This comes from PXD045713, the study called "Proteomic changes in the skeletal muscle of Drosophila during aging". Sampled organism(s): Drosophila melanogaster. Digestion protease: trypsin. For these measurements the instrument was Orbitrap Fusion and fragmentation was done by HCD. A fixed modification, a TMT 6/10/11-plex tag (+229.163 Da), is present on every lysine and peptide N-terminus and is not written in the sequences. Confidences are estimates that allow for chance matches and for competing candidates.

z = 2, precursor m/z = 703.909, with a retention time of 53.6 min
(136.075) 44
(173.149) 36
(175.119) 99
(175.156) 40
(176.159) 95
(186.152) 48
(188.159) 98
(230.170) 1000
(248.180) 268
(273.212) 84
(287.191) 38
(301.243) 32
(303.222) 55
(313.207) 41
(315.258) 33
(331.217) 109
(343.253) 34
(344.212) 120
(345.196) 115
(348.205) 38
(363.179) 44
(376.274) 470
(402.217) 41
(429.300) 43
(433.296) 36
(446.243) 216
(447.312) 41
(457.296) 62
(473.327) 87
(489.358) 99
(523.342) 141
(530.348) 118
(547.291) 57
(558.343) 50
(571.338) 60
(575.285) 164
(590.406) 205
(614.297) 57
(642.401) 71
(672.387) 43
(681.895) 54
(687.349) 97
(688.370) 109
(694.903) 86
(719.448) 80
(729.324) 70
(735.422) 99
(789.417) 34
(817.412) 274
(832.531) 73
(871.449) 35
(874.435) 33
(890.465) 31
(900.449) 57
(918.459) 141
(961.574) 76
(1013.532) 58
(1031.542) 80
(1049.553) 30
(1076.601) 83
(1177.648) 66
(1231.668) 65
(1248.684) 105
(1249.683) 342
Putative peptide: TDELETIK
ID confidence: 99%
Calculated mass: 1405.8070 Da; Bond coverage: 7 of 7; Precursor neutral mass: 1405.803 Da
Labelled peaks:
(136.075) 44 <unknown>
(173.149) 36 <unknown>
(175.119) 99 <unknown>
(175.156) 40 <unknown>
(176.159) 95 <unknown>
(186.152) 48 <unknown>
(188.159) 98 <unknown>
(230.170) 1000 <intact tag>
(248.180) 268 <unknown>
(273.212) 84 <unknown>
(287.191) 38 <unknown>
(301.243) 32 <unknown>
(303.222) 55 <a(1)>
(313.207) 41 <unknown>
(315.258) 33 <unknown>
(331.217) 109 <b(1)>
(343.253) 34 <unknown>
(344.212) 120 <unknown>
(345.196) 115 <unknown>
(348.205) 38 <unknown>
(363.179) 44 <unknown>
(376.274) 470 <y(1)>
(402.217) 41 <unknown>
(429.300) 43 <unknown>
(433.296) 36 <unknown>
(446.243) 216 <b(2)>
(447.312) 41 <unknown>
(457.296) 62 <unknown>
(473.327) 87 <unknown>
(489.358) 99 <y(2)>
(523.342) 141 <unknown>
(530.348) 118 <unknown>
(547.291) 57 <a(3)>
(558.343) 50 <unknown>
(571.338) 60 <unknown>
(575.285) 164 <b(3)>
(590.406) 205 <y(3)>
(614.297) 57 <unknown>
(642.401) 71 <unknown>
(672.387) 43 <unknown>
(681.895) 54 <unknown>
(687.349) 97 <unknown>
(688.370) 109 <b(4)>
(694.903) 86 <precursor-H2O 2+>
(719.448) 80 <y(4)>
(729.324) 70 <unknown>
(735.422) 99 <unknown>
(789.417) 34 <a(5)>
(817.412) 274 <b(5)>
(832.531) 73 <y(5)>
(871.449) 35 <unknown>
(874.435) 33 <unknown>
(890.465) 31 <a(6)>
(900.449) 57 <b(6)-H2O>
(918.459) 141 <b(6)>
(961.574) 76 <y(6)>
(1013.532) 58 <b(7)-H2O>
(1031.542) 80 <b(7)>
(1049.553) 30 <unknown>
(1076.601) 83 <y(7)>
(1177.648) 66 <unknown>
(1231.668) 65 <unknown>
(1248.684) 105 <unknown>
(1249.683) 342 <unknown>